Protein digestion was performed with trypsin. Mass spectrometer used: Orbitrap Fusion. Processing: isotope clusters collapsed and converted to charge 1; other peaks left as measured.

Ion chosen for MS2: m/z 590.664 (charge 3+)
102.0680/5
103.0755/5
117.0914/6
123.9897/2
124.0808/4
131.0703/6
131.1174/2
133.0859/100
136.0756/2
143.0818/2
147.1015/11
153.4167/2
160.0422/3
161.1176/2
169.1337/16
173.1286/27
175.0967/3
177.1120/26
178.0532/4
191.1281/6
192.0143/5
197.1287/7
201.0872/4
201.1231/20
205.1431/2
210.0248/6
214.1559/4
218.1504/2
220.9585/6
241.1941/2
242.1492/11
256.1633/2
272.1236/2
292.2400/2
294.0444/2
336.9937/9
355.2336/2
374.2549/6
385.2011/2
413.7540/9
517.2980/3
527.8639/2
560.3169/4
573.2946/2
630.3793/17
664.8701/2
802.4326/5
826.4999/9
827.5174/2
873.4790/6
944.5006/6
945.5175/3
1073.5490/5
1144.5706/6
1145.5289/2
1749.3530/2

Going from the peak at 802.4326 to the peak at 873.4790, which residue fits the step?
The gap amounts to 71.0464; the matching residue is alanine (A) at residue mass 71.0371.

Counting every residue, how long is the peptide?
The peptide is 17 residues long.

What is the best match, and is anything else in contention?
SLLQLAAEAAELADKAR
Assignment confidence: 0.99

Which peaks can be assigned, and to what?
a2 173.1286
b2 201.1231
y3 374.2549
y5 560.3169
y13^2 664.8701
y7 802.4326
y8 873.4790
y9 944.5006
y10 1073.5490

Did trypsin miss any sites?
The number of missed sites is 1: after K15.